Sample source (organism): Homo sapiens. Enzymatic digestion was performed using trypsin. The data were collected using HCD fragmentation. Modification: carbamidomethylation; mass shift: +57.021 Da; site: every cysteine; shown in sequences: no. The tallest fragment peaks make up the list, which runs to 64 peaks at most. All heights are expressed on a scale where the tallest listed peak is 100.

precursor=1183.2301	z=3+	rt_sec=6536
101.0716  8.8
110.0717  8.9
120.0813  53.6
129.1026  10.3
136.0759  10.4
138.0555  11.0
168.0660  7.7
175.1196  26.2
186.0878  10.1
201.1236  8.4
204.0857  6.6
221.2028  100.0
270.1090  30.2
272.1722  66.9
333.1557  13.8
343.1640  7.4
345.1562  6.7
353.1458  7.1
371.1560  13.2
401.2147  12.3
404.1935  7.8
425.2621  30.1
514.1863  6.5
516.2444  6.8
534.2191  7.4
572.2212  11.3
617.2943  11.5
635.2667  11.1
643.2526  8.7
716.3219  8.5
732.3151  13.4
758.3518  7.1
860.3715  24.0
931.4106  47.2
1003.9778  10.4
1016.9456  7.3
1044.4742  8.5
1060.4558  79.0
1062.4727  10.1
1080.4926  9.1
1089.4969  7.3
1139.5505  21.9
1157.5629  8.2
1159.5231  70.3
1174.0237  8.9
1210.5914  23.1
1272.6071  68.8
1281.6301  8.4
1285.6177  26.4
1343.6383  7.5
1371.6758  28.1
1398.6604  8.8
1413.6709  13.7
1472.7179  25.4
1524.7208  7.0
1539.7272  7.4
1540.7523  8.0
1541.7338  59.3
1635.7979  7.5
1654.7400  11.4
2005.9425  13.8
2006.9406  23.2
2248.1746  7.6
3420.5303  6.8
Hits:
1) FSGEVHTAQSLQGAQPGDTYTVLVEAQDTDEPR picked at isotope +1 (confidence 0.90)
Matched intensity: 69%
Backbone bonds with an ion: 20 of 32
From protein: Cadherin-16 (CDH16, O75309)
Protein positions: 613-645
Measured neutral mass: 3546.668 Da (M+1 peak)
Marked peaks:
m/z 101.0716: imm Q
m/z 110.0717: imm H
m/z 120.0813: imm F
m/z 136.0759: imm Y
m/z 175.1196: y1
m/z 186.0878: internal QG
m/z 201.1236: internal SL
m/z 270.1090: internal PGD
m/z 272.1722: y2
m/z 371.1560: internal PGDT
m/z 401.2147: y3
m/z 516.2444: y4
m/z 534.2191: internal PGDTY
m/z 617.2943: y5
m/z 635.2667: internal PGDTYT
m/z 732.3151: y6
m/z 758.3518: b7
m/z 860.3715: y7
m/z 931.4106: y8
m/z 1044.4742: b10
m/z 1060.4558: y9
m/z 1139.5505: b11-H2O
m/z 1157.5629: b11
m/z 1159.5231: y10
m/z 1272.6071: y11
m/z 1285.6177: b12
m/z 1371.6758: y12
m/z 1413.6709: b14
m/z 1472.7179: y13
m/z 1524.7208: b15-NH3
m/z 1541.7338: b15
m/z 1635.7979: y14
m/z 2005.9425: y18
m/z 2006.9406: y18 isotope